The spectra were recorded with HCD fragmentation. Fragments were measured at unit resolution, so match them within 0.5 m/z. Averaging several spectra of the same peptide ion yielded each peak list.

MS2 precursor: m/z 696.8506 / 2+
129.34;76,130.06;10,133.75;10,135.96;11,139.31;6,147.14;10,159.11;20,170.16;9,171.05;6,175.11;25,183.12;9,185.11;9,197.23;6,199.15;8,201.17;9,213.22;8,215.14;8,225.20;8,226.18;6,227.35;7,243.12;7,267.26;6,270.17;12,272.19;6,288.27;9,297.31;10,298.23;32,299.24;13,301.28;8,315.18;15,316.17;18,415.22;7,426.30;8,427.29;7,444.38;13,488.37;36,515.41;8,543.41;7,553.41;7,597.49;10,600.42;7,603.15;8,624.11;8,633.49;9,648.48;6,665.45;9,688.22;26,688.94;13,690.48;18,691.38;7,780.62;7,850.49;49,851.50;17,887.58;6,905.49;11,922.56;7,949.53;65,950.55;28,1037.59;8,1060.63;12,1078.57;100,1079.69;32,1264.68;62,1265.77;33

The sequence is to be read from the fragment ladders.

The precursor ion (m/z 696.8506, charge 2+) has a neutral mass of 1391.687 Da.

Series: y; read from: C-terminus; start: water plus a proton (19.018):
y1 175.11: +156.09 = R
y2 288.27: +113.16 = L/I
y4 488.37: +200.10 = a gap that may be A + E, or C + P, or L/I + S, or T + V (this step gives no order)
y6 690.48: +202.11 = a gap that may be A + M, or C + V, or D + S, or T + T (this step gives no order)
y? 850.49: +160.01 = a gap that may be C + G (this step gives no order)
y? 949.53: +99.04 = V
y? 1078.57: +129.04 = E
y? 1264.68: +186.11 = W
Spacing between the final y ion and MH+: 128.01 = K/Q

We read the b series from the N-terminus, starting from a proton (1.007):
b2 315.18: +314.17 = a gap that may be K/Q + W (this step gives no order)
b3 444.38: +129.20 = E
b4 543.41: +99.03 = V
b? 905.49: +362.08 = an unread stretch

Together the steps give (K/Q)WEV<160.01><202.11><200.10>LR, with each open stretch written as its mass. I and L are not distinguished.

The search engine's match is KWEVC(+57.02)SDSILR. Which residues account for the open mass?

- C(+57.02): calculated 160.031, observed 160.01
- SD: calculated 202.059, observed 202.11
- SI: calculated 200.116, observed 200.10
The whole peptide comes to 1391.687 Da, against 1391.687 measured.

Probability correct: 0.99
Fragment ions: 175.11 y1, 288.27 y2, 488.37 y4, 690.48 y6, 850.49 y7, 949.53 y8, 1078.57 y9, 1264.68 y10, 315.18 b2, 444.38 b3, 543.41 b4, 905.49 b7, 553.41 b9 2+, 270.17 y2-H2O, 1060.63 y9-H2O, 297.31 b2-H2O, 298.23 b2-NH3, 426.30 b3-H2O, 887.58 b7-H2O, 515.41 a4, 688.22 parent-H2O 2+, 159.11 immonium W, 691.38 y6 isotope, 851.50 y7 isotope, 950.55 y8 isotope, 1079.69 y9 isotope, 1265.77 y10 isotope